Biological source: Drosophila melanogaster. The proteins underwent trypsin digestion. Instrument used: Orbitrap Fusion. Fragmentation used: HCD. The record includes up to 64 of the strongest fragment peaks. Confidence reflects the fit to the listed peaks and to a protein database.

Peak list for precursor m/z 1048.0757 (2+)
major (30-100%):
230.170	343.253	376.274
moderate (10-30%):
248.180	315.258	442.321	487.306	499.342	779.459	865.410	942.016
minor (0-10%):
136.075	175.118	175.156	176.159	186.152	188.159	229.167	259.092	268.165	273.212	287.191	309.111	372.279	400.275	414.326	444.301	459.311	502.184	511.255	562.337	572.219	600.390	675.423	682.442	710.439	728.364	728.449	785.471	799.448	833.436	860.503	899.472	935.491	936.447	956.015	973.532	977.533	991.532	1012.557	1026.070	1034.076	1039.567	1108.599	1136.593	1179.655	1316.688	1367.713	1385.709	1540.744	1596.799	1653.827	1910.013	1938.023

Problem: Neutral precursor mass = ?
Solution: M = (m/z − 1.00728) × 2 = 2094.137 Da.

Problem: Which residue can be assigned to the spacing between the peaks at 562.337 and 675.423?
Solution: They sit 113.086 apart, and that matches leucine or isoleucine (L/I) (residue mass 113.084).

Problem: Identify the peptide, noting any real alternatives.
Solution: (+229.16)-GLSIQGMGYVGQLGEK(+229.16)
Assignment confidence: 90%

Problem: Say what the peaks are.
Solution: {"230.170": "tag ion", "376.274": "y1+", "487.306": "b3+", "562.337": "y3+", "710.439": "b5-H2O+", "400.275": "b2+", "860.503": "y6+", "728.449": "b5+", "973.532": "b8+", "785.471": "b6+", "675.423": "y4+", "1136.593": "b9+", "287.191": "b1+", "372.279": "a2+", "600.390": "b4+", "1179.655": "y9+", "1039.567": "parent-NH3++", "136.075": "Imm-Y", "1367.713": "y11+", "1108.599": "a9+", "459.311": "a3+"}